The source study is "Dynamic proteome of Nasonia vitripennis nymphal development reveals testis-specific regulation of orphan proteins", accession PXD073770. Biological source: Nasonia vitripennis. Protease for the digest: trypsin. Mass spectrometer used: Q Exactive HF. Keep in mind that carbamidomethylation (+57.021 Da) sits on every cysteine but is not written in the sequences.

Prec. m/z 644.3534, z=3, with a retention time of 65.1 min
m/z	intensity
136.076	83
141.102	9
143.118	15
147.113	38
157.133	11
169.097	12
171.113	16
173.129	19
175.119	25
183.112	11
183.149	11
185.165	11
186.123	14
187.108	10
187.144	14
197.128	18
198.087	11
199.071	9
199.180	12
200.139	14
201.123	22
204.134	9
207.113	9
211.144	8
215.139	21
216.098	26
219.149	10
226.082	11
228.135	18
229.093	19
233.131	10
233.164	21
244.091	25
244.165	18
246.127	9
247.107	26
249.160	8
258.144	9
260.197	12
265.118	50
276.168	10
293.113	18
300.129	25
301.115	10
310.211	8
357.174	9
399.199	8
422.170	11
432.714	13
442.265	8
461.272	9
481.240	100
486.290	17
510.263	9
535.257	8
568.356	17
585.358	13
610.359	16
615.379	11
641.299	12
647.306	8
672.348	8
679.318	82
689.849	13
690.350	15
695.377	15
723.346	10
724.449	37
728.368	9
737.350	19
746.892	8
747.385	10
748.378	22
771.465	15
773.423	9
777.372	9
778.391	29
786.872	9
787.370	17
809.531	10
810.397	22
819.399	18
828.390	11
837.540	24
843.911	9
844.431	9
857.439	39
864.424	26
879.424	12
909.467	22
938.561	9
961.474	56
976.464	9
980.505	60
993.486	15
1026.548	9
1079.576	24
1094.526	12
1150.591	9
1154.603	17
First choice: GRGALIVGITNTVGSSICR (0.99)
Elemental formula: C80H143N27O26S | Precursor error: -1.8 ppm | Bond coverage: 9 of 18 | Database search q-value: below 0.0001 | Protein match: glutamine--fructose-6-phosphate transaminase (isomerizing) (100122547, A0A7M7IND0) | Location: 449-467 | Neutral mass: 1930.038 Da | Order not shown by the fragments: G1-I6, V7-G8, G14-S15, S16-C18
Peak assignments:
  175.119 y1
  276.168 b6-NH3^2
  461.272 b10-NH3^2
  535.257 y4
  568.356 b6
  679.318 y6
  724.449 b8
  778.391 y7
  809.531 a9
  837.540 b9
  879.424 y8
  938.561 b10
  976.464 y9-NH3
  993.486 y9
  1094.526 y10